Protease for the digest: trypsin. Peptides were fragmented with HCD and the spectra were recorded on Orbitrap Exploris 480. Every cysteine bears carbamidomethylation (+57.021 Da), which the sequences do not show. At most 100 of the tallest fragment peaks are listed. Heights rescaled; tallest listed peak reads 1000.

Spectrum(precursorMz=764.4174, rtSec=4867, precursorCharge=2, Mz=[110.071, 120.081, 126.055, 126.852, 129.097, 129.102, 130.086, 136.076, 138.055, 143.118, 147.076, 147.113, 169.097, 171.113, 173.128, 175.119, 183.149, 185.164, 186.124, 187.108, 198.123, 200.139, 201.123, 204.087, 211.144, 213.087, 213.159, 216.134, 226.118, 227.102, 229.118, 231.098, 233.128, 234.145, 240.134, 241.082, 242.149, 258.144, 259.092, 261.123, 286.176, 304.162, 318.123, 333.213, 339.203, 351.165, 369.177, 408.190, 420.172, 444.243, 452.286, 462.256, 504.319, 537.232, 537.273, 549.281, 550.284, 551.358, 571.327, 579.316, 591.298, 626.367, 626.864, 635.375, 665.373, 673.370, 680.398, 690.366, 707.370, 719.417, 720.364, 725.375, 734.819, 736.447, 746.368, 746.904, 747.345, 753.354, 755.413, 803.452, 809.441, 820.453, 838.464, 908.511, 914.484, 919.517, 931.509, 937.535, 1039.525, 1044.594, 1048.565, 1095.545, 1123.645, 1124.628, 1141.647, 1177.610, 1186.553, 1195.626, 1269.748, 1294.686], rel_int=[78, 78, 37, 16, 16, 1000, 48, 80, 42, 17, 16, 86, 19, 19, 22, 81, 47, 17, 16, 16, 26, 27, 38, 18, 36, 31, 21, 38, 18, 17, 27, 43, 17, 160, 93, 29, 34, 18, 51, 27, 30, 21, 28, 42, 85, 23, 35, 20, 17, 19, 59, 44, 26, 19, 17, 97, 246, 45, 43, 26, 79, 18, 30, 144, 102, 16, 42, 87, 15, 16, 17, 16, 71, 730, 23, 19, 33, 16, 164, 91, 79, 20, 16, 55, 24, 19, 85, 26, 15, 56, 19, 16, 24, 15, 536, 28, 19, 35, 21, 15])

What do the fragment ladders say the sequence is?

For precursor m/z 764.4174 and charge 2+: neutral mass 1526.820 Da.

Take water plus a proton (19.018) as the start and read the y series from the C-terminus:
y1 147.113: +128.095 = K
y2 234.145: +87.032 = S
y3 333.213: +99.068 = V
y4 462.256: +129.043 = E
y5 591.298: +129.042 = E
y6 690.366: +99.068 = V
y7 803.452: +113.086 = L/I
y8 931.509: +128.057 = Q
y9 1044.594: +113.085 = L/I
y10 1141.647: +97.053 = P
y11 1269.748: +128.101 = K
Difference between MH+ and the last y ion: 258.08 = a mass that would fit E + E

b series, N-terminal residue first, counted from a proton (1.007):
b2 259.092: +258.085 = a mass that would fit E + E
b? 838.464: +579.372 = an open gap
b? 937.535: +99.071 = V
b? 1195.626: +258.091 = a mass that would fit E + E
b? 1294.686: +99.060 = V
Spacing between the final b ion and MH+ minus water: 215.13 = a gap that could be K + S

These steps get as far as {258.085}KPLQLVEEVSK, leaving the gaps open. Each L may be isoleucine.

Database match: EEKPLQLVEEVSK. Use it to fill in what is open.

EE accounts for the 258.085 gap (calc. 258.085).
Whole peptide: calculated 1526.819 Da, measured 1526.820.

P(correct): 99%
Annotated peaks: y(1) 147.113, y(2) 234.145, y(3) 333.213, y(4) 462.256, y(5) 591.298, y(6) 690.366, y(7) 803.452, y(8) 931.509, y(9) 1044.594, y(10) 1141.647, y(10)^2 571.327, y(11) 1269.748, y(11)^2 635.375, b(2) 259.092, b(7) 838.464, b(8) 937.535, b(10) 1195.626, b(11) 1294.686, y(1)-18 129.102, y(1)-17 130.086, y(2)-18 216.134, y(4)-18 444.243, y(8)-17 914.484, y(10)-18 1123.645, y(10)-17 1124.628, y(11)-18^2 626.367, y(11)-17^2 626.864, b(2)-18 241.082, b(3)-18 369.177, b(5)-18 579.316, b(6)-18 707.370, b(7)-18 820.453, b(8)-18 919.517, b(9)-18 1048.565, b(10)-18 1177.610, a(2) 231.098, precursor-18^2 755.413, internal PLQ 339.203, internal PLQL 452.286, internal PLQLV 551.358, internal PLQLVE 680.398